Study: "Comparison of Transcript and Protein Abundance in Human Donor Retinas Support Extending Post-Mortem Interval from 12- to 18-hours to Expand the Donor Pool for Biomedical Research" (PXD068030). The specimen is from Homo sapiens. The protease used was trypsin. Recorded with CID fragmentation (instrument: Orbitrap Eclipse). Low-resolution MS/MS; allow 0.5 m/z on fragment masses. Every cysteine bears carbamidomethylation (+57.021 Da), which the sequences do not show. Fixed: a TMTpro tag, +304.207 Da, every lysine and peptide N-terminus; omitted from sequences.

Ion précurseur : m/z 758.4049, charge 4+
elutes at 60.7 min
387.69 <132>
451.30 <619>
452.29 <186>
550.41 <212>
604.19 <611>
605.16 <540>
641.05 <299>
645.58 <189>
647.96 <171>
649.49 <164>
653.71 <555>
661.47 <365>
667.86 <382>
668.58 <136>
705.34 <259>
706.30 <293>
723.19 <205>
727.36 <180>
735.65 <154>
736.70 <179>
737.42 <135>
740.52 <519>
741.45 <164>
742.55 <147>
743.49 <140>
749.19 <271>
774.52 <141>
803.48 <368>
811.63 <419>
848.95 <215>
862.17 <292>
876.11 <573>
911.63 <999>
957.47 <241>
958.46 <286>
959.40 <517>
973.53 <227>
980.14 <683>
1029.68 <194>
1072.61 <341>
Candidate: DLGALAQVHAEN[Deamidated]GDIVEEEQKR - 0.85 / something unlisted - 0.15
Modifications: deamidation on N12 | Chemical formula: C117[13C]14H214N32[15N]4O45 | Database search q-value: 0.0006 | Source protein: Dihydropyrimidinase-related protein 4 (DPYSL4, O14531)
Peak labels: 735.65 y3, 667.86 y8 2+, 811.63 y11 2+, 876.11 y12 2+, 911.63 y13 2+, 980.14 y14 2+, 653.71 y14 3+, 1029.68 y15 2+, 661.47 b4, 774.52 b5, 973.53 b7, 1072.61 b8, 641.05 b10 2+, 705.34 b11 2+, 848.95 b14 2+